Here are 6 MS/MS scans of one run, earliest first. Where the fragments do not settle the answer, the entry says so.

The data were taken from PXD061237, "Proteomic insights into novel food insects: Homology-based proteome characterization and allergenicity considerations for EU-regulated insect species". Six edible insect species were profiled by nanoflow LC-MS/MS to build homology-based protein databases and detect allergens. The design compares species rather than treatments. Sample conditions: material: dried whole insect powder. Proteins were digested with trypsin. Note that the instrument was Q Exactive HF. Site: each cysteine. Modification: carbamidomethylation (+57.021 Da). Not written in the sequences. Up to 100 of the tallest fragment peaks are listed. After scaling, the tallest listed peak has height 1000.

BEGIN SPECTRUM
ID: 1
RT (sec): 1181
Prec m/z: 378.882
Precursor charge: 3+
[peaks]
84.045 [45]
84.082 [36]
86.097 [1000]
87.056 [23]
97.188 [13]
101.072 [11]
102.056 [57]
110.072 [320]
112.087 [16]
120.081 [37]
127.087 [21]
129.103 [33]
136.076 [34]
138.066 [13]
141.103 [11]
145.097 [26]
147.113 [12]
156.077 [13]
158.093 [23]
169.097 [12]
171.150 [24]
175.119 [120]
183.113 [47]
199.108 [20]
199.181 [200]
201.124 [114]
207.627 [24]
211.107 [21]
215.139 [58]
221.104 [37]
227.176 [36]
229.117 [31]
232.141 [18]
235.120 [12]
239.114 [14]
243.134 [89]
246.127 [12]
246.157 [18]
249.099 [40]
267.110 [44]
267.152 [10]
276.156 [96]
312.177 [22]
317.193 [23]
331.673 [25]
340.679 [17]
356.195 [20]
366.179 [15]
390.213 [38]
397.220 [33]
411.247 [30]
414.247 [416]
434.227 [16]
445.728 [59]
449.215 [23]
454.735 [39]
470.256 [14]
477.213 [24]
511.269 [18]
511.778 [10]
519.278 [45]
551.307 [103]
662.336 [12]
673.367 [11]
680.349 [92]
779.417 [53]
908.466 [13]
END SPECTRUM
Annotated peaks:
175.119 → y1 +R
246.157 → y2 +A
317.193 → y3 +A
414.247 → y4 +P
207.627 → y4^2
551.307 → y5 +H
276.156 → y5^2
680.349 → y6 +E
340.679 → y6^2
779.417 → y7 +V
390.213 → y7^2
908.466 → y8 +E
454.735 → y8^2
227.176 → b2 +LL
158.093 → y1-NH3
397.220 → y4-NH3
662.336 → y6-H2O
331.673 → y6-H2O^2
445.728 → y8-H2O^2
199.181 → a2
141.103 → int(PA-CO)
169.097 → int(PA)
201.124 → int(EV-CO)
211.107 → int(EV-H2O)
215.139 → int(LE-CO)
229.117 → int(EV)
235.120 → int(HP)
239.114 → int(EH-CO)
243.134 → int(LE)
249.099 → int(EH-H2O)
267.110 → int(EH)
366.179 → int(VEH)
84.045 → E-H2O immonium
86.097 → L/I immonium
102.056 → E immonium
110.072 → H immonium
112.087 → R-NH3 immonium
Peptide call: LLEVEHPAAR (0.99)

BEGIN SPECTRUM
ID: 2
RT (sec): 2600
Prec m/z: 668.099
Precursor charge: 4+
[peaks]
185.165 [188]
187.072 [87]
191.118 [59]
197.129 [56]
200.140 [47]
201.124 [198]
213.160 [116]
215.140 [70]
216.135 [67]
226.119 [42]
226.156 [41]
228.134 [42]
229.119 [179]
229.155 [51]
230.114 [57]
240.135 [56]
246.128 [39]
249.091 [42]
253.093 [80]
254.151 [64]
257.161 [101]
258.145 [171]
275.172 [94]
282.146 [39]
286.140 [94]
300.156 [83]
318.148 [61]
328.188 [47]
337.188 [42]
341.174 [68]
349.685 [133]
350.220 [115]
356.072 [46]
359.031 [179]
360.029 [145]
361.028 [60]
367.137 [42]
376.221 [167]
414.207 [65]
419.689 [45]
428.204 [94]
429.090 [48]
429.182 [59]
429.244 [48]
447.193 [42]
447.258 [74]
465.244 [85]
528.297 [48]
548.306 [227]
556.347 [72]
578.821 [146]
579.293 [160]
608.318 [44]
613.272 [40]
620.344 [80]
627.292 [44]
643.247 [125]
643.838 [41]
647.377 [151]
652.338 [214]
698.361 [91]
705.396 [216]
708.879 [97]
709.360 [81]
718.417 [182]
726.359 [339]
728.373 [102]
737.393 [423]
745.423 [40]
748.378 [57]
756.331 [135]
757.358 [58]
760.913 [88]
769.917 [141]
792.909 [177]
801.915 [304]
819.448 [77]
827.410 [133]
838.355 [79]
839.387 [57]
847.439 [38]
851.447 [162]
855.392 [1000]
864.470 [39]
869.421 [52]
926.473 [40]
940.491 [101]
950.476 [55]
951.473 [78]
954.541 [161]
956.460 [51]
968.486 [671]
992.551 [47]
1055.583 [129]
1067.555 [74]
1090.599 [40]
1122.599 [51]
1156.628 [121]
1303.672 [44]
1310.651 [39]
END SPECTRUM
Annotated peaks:
275.172 → y2 +QK
376.221 → y3 +T
447.258 → y4 +A
548.306 → y5 +T
647.377 → y6 +V
718.417 → y7 +A
954.541 → y9 +VH
1055.583 → y10 +T
528.297 → y10^2
1156.628 → y11 +T
578.821 → y11^2
1303.672 → y12 +M(ox)
652.338 → y12^2
708.879 → y13^2 +L
737.393 → y14^2 +G
801.915 → y15^2 +E
851.447 → y16^2 +V
213.160 → b2 +VI
350.220 → b3 +H
465.244 → b4 +D
579.293 → b5 +N
726.359 → b6 +F
428.204 → b7^2 +E
968.486 → b8 +I
1067.555 → b9 +V
257.161 → y2-H2O
258.145 → y2-NH3
429.244 → y4-H2O
620.344 → y12-CH4SO^2
705.396 → y14-CH4SO^2
769.917 → y15-CH4SO^2
792.909 → y15-H2O^2
819.448 → y16-CH4SO^2
419.689 → b7-NH3^2
950.476 → b8-H2O
185.165 → a2
698.361 → a6
940.491 → a8
187.072 → int(EG)
201.124 → int(TV)
229.119 → int(VE)
230.114 → int(TQ)
249.091 → int(M(ox)T)
253.093 → int(HD)
282.146 → int(EGL-H2O)
286.140 → int(VEG)
300.156 → int(EGL)
318.148 → int(GLM(ox))
367.137 → int(HDN)
447.193 → int(EGLM(ox))
Peptide call: VIHDNFEIVEGLM(ox)TTVHAVTATQK (0.99)

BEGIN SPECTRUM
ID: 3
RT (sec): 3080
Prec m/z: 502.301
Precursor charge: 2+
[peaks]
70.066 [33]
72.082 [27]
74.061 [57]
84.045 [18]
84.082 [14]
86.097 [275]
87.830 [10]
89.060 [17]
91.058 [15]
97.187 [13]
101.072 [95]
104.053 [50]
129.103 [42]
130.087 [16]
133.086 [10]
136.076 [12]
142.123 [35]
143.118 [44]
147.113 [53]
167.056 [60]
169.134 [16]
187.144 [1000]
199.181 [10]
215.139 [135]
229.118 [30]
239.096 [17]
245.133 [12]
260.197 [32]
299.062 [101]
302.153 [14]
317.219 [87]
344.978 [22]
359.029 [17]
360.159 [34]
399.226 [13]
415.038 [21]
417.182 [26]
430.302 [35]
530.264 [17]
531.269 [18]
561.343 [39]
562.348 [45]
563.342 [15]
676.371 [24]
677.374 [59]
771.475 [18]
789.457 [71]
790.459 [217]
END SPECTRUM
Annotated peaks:
147.113 → y1 +K
260.197 → y2 +L
317.219 → y3 +G
430.302 → y4 +L
561.343 → y5 +M
676.371 → y6 +D
789.457 → y7 +L
215.139 → b2 +TI
129.103 → y1-H2O
130.087 → y1-NH3
74.061 → a1
187.144 → a2
229.118 → int(LD)
245.133 → int(ML)
302.153 → int(MLG)
360.159 → int(LDM)
417.182 → int(DMLG)
84.082 → K-NH3 immonium
86.097 → L/I immonium
104.053 → M immonium
Peptide call: TILDMLGLK (0.50) / TILDMLGIK (0.50)
These differ only by I and L, which have the same mass.

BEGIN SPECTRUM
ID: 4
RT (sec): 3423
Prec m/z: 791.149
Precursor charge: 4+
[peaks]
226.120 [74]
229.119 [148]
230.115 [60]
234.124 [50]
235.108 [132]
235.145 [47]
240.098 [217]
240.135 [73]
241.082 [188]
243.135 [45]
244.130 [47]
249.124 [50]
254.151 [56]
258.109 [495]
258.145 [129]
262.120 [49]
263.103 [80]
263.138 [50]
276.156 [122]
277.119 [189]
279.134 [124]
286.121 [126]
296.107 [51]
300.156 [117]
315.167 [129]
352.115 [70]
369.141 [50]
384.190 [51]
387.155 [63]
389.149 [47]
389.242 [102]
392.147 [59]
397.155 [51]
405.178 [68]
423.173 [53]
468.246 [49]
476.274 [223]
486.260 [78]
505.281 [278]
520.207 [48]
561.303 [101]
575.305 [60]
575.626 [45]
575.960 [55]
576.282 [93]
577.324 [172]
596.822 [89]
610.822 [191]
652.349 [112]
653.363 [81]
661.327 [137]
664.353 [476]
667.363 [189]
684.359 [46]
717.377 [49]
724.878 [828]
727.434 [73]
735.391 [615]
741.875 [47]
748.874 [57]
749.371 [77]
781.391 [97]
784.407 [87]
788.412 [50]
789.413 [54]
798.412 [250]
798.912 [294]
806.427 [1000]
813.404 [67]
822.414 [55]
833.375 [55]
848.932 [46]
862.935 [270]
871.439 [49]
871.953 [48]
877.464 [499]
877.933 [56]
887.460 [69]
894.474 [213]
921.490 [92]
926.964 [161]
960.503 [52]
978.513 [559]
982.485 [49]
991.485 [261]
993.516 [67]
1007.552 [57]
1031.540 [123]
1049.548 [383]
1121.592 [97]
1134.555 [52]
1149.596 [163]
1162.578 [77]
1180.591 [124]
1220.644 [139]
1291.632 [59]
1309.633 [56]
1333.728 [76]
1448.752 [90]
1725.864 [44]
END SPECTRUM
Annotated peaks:
276.156 → y2 +EK
389.242 → y3 +L
476.274 → y4 +S
577.324 → y5 +T
664.353 → y6 +S
735.391 → y7 +A
806.427 → y8 +A
877.464 → y9 +A
978.513 → y10 +T
1049.548 → y11 +A
1180.591 → y12 +M
1309.633 → y13 +E
229.119 → b2 +DI
486.260 → b4 +KE
727.434 → b6 +KL
887.460 → b7 +C
1149.596 → b9 +YV
575.305 → b9^2
1220.644 → b10 +A
610.822 → b10^2
1333.728 → b11 +L
667.363 → b11^2
1448.752 → b12 +D
724.878 → b12^2
798.412 → b13^2 +F
862.935 → b14^2 +E
575.626 → b14^3
926.964 → b15^2 +Q
991.485 → b16^2 +E
661.327 → b16^3
258.145 → y2-H2O
717.377 → y7-H2O
788.412 → y8-H2O
960.503 → y10-H2O
1031.540 → y11-H2O
1162.578 → y12-H2O
1291.632 → y13-H2O
468.246 → b4-H2O
982.485 → b16-H2O^2
226.120 → int(ATA-H2O)
230.115 → int(AAS)
235.108 → int(DF-CO)
235.145 → int(YV-CO)
240.098 → int(EQ-H2O)
243.135 → int(LE)
244.130 → int(ATA)
249.124 → int(FE-CO)
258.109 → int(EQ)
263.103 → int(DF)
263.138 → int(YV)
277.119 → int(FE)
300.156 → int(ALD)
315.167 → int(ATAA)
369.141 → int(EQE-H2O)
387.155 → int(EQE)
389.149 → int(QEM)
392.147 → int(DFE)
405.178 → int(FEQ)
423.173 → int(CYV)
520.207 → int(DFEQ)
575.960 → b14^3+i
798.912 → b13^2+i
Peptide call: DIKEKLCYVALDFEQEMATAAASTSLEK (0.99)

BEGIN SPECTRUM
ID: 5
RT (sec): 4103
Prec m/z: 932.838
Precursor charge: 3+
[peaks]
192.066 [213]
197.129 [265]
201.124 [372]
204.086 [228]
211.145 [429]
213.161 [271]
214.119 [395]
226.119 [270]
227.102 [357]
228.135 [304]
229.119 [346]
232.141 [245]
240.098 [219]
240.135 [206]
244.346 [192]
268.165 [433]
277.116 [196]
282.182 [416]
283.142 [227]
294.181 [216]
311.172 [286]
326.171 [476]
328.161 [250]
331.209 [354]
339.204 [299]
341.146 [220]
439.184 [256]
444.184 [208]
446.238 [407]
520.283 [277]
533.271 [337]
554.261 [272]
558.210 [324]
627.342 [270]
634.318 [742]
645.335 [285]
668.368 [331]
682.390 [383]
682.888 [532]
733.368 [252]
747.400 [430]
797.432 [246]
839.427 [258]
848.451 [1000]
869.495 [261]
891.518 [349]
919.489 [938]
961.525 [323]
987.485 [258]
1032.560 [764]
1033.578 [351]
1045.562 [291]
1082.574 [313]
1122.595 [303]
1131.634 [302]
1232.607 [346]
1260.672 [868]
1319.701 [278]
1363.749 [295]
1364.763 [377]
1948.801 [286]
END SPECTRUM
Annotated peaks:
232.141 → y2 +GR
331.209 → y3 +V
446.238 → y4 +D
533.271 → y5 +S
634.318 → y6 +T
747.400 → y7 +L
848.451 → y8 +T
919.489 → y9 +A
1032.560 → y10 +L
1131.634 → y11 +V
1260.672 → y12 +E
328.161 → int(NNV)
341.146 → int(NPE)
554.261 → int(PENNV)
Peptide call: SNPENNVGLLTLANVEVLATLTSDVGR (0.90)

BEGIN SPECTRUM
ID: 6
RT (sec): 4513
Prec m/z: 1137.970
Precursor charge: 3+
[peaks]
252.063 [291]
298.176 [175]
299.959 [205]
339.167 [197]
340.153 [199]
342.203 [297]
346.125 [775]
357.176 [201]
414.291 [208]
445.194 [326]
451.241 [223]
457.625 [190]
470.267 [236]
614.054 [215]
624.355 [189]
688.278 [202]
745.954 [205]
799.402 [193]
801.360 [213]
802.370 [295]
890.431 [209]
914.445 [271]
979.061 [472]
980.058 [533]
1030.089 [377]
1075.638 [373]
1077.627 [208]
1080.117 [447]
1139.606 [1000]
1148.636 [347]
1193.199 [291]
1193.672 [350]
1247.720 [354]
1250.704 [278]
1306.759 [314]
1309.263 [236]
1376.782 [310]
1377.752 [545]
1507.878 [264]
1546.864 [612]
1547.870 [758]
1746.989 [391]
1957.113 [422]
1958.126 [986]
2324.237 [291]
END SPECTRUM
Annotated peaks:
1075.638 → y10
1247.720 → y12 +TA
624.355 → y12^2
1546.864 → y15 +GIE
1746.989 → y17 +SL
1957.113 → y19 +PL
979.061 → y19^2
346.125 → b3 +SEE
445.194 → b4 +V
688.278 → b6 +QD
801.360 → b7 +L
914.445 → b8 +L
298.176 → int(VTP)
339.167 → int(EVQ-H2O)
342.203 → int(DLL)
357.176 → int(EVQ)
1547.870 → y15+i
Peptide call: SEEVQDLLLLDVTPLSLGIETAGGVMTTLIKR (0.90)